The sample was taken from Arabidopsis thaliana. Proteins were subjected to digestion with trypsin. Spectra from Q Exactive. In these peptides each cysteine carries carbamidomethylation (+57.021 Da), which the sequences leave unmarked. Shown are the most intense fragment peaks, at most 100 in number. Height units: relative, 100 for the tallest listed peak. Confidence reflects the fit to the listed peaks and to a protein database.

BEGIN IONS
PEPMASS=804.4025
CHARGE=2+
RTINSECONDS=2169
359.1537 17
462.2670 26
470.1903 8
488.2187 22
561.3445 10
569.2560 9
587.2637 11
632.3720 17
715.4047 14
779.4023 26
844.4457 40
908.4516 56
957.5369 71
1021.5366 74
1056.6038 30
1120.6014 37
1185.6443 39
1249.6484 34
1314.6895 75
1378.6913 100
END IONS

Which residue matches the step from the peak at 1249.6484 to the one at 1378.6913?
The spacing of 129.0429 matches glutamate (E), whose residue mass is 129.0426.

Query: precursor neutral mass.
M = (m/z − 1.00728) × 2 = 1606.790 Da.

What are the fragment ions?
m/z 462.27: y4
m/z 561.34: y5
m/z 632.37: y6
m/z 779.40: y7
m/z 908.45: y8
m/z 1021.54: y9
m/z 1120.60: y10
m/z 1249.65: y11
m/z 1378.69: y12
m/z 359.15: b3
m/z 587.26: b5
m/z 715.40: y7-CH4SO
m/z 957.54: y9-CH4SO
m/z 1056.60: y10-CH4SO
m/z 1185.64: y11-CH4SO
m/z 1314.69: y12-CH4SO
m/z 470.19: b4-H2O
m/z 569.26: b5-H2O

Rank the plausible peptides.
TQEEVIEM(+15.99)AVSSIR
Certainty: near certain

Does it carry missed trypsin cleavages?
None present.

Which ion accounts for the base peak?
The m/z 1378.6913 peak is y12, meaning the last 12 residues (EEVIEMAVSSIR), charge 1+.

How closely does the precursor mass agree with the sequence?
Compared with the calculated m/z (804.4009), the error amounts to +2.0 ppm.